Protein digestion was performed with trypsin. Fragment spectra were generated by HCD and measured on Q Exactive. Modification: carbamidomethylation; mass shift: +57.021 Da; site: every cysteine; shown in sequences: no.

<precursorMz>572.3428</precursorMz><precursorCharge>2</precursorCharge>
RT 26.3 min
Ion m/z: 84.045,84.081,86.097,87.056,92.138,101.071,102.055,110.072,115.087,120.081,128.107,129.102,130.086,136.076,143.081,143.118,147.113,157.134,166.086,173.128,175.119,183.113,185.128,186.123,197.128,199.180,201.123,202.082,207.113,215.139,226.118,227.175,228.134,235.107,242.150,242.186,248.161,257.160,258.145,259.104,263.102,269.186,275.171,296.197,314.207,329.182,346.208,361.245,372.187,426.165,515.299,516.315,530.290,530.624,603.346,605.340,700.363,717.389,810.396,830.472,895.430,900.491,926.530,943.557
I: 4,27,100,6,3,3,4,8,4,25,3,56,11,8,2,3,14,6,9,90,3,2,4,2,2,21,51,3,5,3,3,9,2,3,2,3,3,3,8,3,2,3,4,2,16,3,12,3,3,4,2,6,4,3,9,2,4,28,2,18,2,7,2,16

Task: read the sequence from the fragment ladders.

In neutral form, the 2+ precursor at m/z 572.3428 has a mass of 1142.671 Da.

y ladder, starting at 19.018 for water plus a proton, read from the C-terminus:
y1 147.113: +128.095 = K
y2 275.171: +128.058 = Q
y3 346.208: +71.037 = A
y5 516.315: +170.107 = a mass that would fit A + V, or G + L/I
y6 603.346: +87.031 = S
y7 717.389: +114.043 = N
y8 830.472: +113.083 = L/I
y9 943.557: +113.085 = L/I
How far from the last y ion to MH+? 200.12 = a mass that would fit L/I + S, or T + V

In the b series, reading runs from the N-terminus and begins at a proton (1.007):
b2 201.123: +200.116 = a mass that would fit L/I + S, or T + V
b3 314.207: +113.084 = L/I

The steps fix [200.116]LLNS[170.107]AQK, where a mass stands for residues that they leave open. L is written for L/I.

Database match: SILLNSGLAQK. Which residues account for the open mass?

200.116 Da is SI, whose residues add up to 200.116.
170.107 Da is GL, whose residues add up to 170.106.
Whole peptide: calculated 1142.666 Da, measured 1142.671.

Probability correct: 99%
Fragment ions:
m/z 84.045: imm. Q-NH3
m/z 84.081: imm. K-NH3
m/z 86.097: imm. L/I
m/z 87.056: imm. N
m/z 101.071: imm. Q
m/z 129.102: y_1-H2O
m/z 130.086: y_1-NH3
m/z 147.113: y_1
m/z 157.134: int LA-CO
m/z 173.128: a_2
m/z 183.113: b_2-H2O
m/z 185.128: int LA
m/z 199.180: int IL-CO
m/z 201.123: b_2
m/z 202.082: int NS
m/z 227.175: int IL
m/z 228.134: int LN
m/z 242.150: int GLA
m/z 257.160: y_2-H2O
m/z 258.145: y_2-NH3
m/z 259.104: int NSG
m/z 275.171: y_2
m/z 296.197: b_3-H2O
m/z 314.207: b_3
m/z 329.182: y_3-NH3
m/z 346.208: y_3
m/z 372.187: int LNSG
m/z 516.315: y_5
m/z 603.346: y_6
m/z 700.363: y_7-NH3
m/z 717.389: y_7
m/z 830.472: y_8
m/z 926.530: y_9-NH3
m/z 943.557: y_9